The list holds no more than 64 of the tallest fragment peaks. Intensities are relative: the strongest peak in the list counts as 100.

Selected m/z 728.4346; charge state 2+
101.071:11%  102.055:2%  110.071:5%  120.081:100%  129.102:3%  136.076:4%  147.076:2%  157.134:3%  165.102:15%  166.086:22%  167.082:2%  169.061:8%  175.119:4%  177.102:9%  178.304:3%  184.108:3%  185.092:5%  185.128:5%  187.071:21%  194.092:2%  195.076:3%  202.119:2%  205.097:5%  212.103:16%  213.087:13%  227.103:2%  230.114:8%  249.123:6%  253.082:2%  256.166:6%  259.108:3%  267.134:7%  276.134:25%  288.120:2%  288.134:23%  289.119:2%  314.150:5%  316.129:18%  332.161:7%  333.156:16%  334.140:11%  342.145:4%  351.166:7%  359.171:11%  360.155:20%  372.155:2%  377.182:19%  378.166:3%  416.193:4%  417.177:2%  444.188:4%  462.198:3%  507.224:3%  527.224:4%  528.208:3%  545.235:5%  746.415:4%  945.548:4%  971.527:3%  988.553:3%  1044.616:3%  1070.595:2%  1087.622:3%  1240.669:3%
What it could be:
1) LAALVSSVEAALRR [50%]
2) LAAIVAK(+43.01)TTLAGQR [25%]
3) something else [25%]
Different peptides fit this precursor.
Measured neutral mass: 1454.855 Da
What each peak is, taking the likeliest candidate: 102.055 -> imm. E; 157.134 -> a2+; 175.119 -> y1+; 185.128 -> b2+; 256.166 -> b3+; 971.527 -> y9-NH3+; 988.553 -> y9+; 1070.595 -> y10-NH3+; 1087.622 -> y10+

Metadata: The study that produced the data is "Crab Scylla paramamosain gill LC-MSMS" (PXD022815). Source species: Scylla paramamosain. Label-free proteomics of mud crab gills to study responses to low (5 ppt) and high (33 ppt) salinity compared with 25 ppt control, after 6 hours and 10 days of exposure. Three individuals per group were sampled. The digest was prepared with trypsin. Instrument: Orbitrap Fusion Lumos, HCD.